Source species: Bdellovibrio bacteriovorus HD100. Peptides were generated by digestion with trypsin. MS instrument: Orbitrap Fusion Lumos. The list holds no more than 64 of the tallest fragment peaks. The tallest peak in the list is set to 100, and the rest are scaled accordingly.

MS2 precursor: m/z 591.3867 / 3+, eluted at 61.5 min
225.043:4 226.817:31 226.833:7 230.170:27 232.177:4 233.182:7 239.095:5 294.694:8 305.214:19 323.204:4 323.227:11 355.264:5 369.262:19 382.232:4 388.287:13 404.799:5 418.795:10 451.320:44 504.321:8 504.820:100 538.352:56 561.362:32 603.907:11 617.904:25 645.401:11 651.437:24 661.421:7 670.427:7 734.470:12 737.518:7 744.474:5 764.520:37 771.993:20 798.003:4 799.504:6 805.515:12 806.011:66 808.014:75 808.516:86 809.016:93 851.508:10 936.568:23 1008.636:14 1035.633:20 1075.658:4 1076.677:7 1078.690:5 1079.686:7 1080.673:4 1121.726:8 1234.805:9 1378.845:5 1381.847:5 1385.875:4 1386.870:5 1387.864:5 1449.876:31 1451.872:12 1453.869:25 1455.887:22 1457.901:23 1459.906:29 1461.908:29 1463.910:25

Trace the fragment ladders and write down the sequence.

Converting the precursor at m/z 591.3867 (3+) to neutral mass gives 1771.138 Da.

The y-ion series, read from the C-terminus, with a start of 19.018 (water plus a proton):
y1 451.320: +432.302 = K(+304.21)
y2 538.352: +87.032 = S
y3 651.437: +113.085 = L/I
y4 764.520: +113.083 = L/I
y6 936.568: +172.048 = a gap consistent with D + G
y7 1035.633: +99.065 = V
Final y -> MH+: 736.51 = K(+304.21) with the terminal +304.21

Reading from the N-terminal end, the b series starts at a proton (1.007):
b1 737.518: +736.511 = K(+304.21) with the terminal +304.21
b 1008.636: +271.118 = a gap consistent with D + R
b 1121.726: +113.090 = L/I
b 1234.805: +113.079 = L/I
Mass difference, last b ion to MH+ minus H2O: 519.33 = a gap consistent with K(+304.21) + S

Result: [+304.2071]-K[+304.2071]V[172.048]LLSK[+304.2071], incomplete where a mass is shown. Read L as L or I.

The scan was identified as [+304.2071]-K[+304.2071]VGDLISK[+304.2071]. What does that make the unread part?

172.048 = GD (calculated 172.048)
Peptide mass: 1771.139 Da (calculated).

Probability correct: 99%
Fragment annotation: {"305.214": "intact tag", "369.262": "b1++", "418.795": "b2++", "451.320": "y1", "504.820": "b4++", "538.352": "y2", "561.362": "b5++", "617.904": "b6++", "651.437": "y3", "661.421": "b7++", "737.518": "b1", "764.520": "y4", "936.568": "y6", "1008.636": "b4", "1035.633": "y7", "1121.726": "b5", "1234.805": "b6"}